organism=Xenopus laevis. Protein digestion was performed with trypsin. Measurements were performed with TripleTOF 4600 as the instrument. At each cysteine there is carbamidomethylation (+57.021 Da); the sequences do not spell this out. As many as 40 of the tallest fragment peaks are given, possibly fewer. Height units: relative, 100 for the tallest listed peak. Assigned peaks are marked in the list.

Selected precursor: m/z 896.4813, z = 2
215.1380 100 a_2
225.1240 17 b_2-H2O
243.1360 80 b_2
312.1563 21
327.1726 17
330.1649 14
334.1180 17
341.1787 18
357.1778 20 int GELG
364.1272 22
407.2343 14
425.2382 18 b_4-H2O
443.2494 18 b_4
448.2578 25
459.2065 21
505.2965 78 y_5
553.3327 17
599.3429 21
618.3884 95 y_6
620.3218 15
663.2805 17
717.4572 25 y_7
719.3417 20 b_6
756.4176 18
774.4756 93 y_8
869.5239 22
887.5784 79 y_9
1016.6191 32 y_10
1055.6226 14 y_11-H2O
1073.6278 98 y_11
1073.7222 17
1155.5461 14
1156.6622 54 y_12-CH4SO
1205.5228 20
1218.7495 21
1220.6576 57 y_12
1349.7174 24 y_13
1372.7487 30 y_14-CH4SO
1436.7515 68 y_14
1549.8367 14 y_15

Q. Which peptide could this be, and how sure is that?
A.
- EIISEM(+15.99)GELGVLGSTIK	99%

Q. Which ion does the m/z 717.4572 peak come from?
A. The peak at m/z 717.4572 is assigned to y_7, which represents the last 7 residues (VLGSTIK), charge 1+.